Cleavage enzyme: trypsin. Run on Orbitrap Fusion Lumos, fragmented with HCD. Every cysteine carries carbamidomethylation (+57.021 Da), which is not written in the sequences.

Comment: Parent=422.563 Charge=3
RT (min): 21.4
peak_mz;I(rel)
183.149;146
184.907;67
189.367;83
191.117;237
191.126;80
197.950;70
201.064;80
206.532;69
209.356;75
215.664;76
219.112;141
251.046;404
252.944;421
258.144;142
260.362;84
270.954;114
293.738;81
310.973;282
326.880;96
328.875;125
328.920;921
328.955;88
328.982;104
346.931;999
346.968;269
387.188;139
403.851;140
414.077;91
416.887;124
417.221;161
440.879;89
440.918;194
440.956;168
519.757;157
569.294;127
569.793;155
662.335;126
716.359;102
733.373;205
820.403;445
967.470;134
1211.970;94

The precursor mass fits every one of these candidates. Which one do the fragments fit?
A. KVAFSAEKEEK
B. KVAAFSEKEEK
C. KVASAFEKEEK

A = KVAFSAEKEEK.

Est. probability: 99%
Ion assignments: 258.144 y2-H2O | 387.188 y3-H2O | 416.887 parent-NH3+++ | 417.221 parent-NH3+++ iso1 | 519.757 y9++ | 569.294 y10++ | 569.793 y10++ iso1 | 662.335 y5 | 716.359 b7-NH3 | 733.373 y6 | 820.403 y7 | 967.470 y8